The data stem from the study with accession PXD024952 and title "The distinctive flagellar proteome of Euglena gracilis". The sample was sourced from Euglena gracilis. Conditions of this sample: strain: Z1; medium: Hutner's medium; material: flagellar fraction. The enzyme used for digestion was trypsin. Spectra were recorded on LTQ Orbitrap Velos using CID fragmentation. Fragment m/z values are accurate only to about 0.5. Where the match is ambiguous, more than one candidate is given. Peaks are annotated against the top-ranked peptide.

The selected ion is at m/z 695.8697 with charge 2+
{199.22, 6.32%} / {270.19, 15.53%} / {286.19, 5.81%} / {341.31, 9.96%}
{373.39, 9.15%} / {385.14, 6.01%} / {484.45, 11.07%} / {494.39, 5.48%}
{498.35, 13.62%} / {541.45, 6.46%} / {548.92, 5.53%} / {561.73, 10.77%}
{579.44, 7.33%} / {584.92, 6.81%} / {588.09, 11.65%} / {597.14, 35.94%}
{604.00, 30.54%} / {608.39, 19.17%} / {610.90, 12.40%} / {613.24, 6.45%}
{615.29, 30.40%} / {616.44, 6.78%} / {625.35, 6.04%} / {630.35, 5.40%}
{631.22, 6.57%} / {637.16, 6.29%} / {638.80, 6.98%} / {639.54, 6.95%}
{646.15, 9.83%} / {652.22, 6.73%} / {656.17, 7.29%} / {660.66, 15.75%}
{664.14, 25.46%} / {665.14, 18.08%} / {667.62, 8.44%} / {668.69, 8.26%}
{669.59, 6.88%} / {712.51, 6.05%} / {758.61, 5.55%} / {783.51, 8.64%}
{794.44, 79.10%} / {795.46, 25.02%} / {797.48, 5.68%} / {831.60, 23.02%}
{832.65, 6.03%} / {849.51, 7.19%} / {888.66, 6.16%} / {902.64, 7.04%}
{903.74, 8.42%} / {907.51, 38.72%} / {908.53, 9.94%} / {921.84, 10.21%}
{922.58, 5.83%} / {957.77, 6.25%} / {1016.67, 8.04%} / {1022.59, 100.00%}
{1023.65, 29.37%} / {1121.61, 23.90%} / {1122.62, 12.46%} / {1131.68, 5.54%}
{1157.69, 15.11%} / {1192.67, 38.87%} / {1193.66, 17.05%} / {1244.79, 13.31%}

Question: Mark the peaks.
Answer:
494.39: y4
608.39: y5 +N
794.44: y7 +DA
907.51: y8 +I
1022.59: y9 +D
1121.61: y10 +V
1192.67: y11 +A
597.14: y11 2+
199.22: b2 +VV
270.19: b3 +A
484.45: b5 +VD
712.51: b7 +ID
783.51: b8 +A
1157.69: b11 +NM(+15.99)L
1244.79: b12 +S
588.09: y11-H2O 2+
579.44: b6-H2O
341.31: a4
795.46: y7 M+1
908.53: y8 M+1
1023.65: y9 M+1
1122.62: y10 M+1
1193.66: y11 M+1

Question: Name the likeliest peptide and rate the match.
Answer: VVAVDIDANM(+15.99)LSK (99%)

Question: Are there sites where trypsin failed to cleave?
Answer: No missed cleavages.

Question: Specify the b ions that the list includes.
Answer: b2, b3, b5, b7, b8, b11 and b12.

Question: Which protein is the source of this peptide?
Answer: 3-hydroxyacyl-CoA dehydrogenase (Q84T13), residues 48 to 60.

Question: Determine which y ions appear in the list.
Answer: y4, y5, y7, y8, y9, y10 and y11.